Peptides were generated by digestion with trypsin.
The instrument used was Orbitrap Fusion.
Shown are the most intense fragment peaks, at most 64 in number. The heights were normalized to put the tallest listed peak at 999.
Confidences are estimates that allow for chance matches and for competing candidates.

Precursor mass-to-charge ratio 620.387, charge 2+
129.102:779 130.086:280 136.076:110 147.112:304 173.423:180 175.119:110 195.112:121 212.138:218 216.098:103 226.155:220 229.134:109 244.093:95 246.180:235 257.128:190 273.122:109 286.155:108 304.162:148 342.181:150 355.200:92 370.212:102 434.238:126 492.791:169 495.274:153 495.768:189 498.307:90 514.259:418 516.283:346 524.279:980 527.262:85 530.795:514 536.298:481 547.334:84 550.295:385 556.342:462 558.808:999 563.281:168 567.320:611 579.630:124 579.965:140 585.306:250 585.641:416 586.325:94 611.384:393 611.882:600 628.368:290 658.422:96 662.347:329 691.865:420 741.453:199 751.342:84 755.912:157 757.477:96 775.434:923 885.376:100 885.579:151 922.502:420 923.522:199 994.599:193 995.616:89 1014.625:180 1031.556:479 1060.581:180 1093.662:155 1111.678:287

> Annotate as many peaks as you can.
y1 +K (147.112), y2 +V (246.180), y6 (658.422), y7 +V (757.477), y8 +K (885.579), y9 +E (1014.625), y10 +P (1111.678), y10++ (556.342), b2 +KP (226.155), b3 +E (355.200), b9 (994.599), b10 +V (1093.662), b10++ (547.334), y1-H2O (129.102), y1-NH3 (130.086), precursor-H2O++ (611.384), precursor-NH3++ (611.882)

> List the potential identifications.
* KPEKVVELAVK, high